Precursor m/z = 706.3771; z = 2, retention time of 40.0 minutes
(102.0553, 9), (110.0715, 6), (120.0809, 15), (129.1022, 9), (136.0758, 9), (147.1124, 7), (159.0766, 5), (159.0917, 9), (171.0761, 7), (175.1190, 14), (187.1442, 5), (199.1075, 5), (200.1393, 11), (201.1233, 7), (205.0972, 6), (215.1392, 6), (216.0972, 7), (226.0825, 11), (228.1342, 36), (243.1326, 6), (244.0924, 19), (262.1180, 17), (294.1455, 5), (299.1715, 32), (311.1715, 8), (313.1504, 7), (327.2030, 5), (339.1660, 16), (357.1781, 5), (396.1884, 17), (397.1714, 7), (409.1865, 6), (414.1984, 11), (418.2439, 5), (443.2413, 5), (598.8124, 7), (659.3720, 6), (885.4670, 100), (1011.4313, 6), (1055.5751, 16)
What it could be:
1. ENLGIPEEELLR - 0.99
Monoisotopic mass: 1410.7355 Da
Mass error: +3.0 ppm
Share of listed intensity explained: 62%
Backbone bonds with an ion: 6 of 11
Protein match: Protein Dr1 (DR1, Q01658)
Position in protein: 109-120
Taxon: Homo sapiens
Order not shown by the fragments: E1-N2, P6-E7, E8-L11
Assigned peaks:
  102.0553 a1
  175.1190 y1
  200.1393 int(NL-CO)
  215.1392 int(EL-CO)
  216.0972 a2
  226.0825 b2-H2O
  228.1342 int(NL)
  243.1326 int(EL)
  244.0924 b2
  339.1660 b3-H2O
  357.1781 b3
  396.1884 b4-H2O
  397.1714 b4-NH3
  414.1984 b4
  443.2413 y7²⁺
  659.3720 y5
  885.4670 y7
  1055.5751 y9

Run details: The biological material was derived from Homo sapiens. Experimental condition: run type: fraction series; strain: HCCLM3; material: cells; health: hepatocellular carcinoma; method: Q Exactive, data-dependent LC-MS/MS. Fragmentation mode: HCD.